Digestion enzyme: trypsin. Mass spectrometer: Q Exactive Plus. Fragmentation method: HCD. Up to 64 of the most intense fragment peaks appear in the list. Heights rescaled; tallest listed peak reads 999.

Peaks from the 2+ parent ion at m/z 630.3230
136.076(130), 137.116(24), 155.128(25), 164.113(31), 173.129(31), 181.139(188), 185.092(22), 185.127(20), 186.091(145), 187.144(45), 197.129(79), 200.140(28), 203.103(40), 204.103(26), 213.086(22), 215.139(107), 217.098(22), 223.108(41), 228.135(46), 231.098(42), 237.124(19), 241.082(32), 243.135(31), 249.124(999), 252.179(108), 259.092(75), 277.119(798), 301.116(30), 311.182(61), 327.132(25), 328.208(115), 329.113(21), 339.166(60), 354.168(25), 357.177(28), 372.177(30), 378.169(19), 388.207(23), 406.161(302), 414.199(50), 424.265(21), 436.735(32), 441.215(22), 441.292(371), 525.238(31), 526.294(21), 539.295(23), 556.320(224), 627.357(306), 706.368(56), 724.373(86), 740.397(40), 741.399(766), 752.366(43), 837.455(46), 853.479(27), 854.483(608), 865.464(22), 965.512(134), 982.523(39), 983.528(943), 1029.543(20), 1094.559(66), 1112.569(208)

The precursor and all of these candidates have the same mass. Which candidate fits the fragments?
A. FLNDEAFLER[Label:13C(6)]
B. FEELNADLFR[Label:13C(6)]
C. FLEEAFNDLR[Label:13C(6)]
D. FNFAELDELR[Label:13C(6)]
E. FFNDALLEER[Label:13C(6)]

Chosen: B (FEELNADLFR[Label:13C(6)]). The number of matched b and y ions is 2 for A, 11 for B, 3 for C, 2 for D and 3 for E.

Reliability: 99%
Annotation: 181.139 is y1, 328.208 is y2, 441.292 is y3, 556.320 is y4, 627.357 is y5, 741.399 is y6, 854.483 is y7, 983.528 is y8, 1112.569 is y9, 277.119 is b2, 406.161 is b3, 164.113 is y1-NH3, 311.182 is y2-NH3, 424.265 is y3-NH3, 539.295 is y4-NH3, 724.373 is y6-NH3, 837.455 is y7-NH3, 965.512 is y8-H2O, 1094.559 is y9-H2O, 249.124 is a2, 378.169 is a3, 200.140 is LN-CO internal, 215.139 is EL-CO internal, 228.135 is LN internal, 231.098 is EE-CO internal, 241.082 is EE-H2O internal, 243.135 is EL internal, 259.092 is EE internal, 301.116 is NAD internal, 339.166 is ELN-H2O internal, 354.168 is EEL-H2O internal, 357.177 is ELN internal, 372.177 is EEL internal, 414.199 is LNAD internal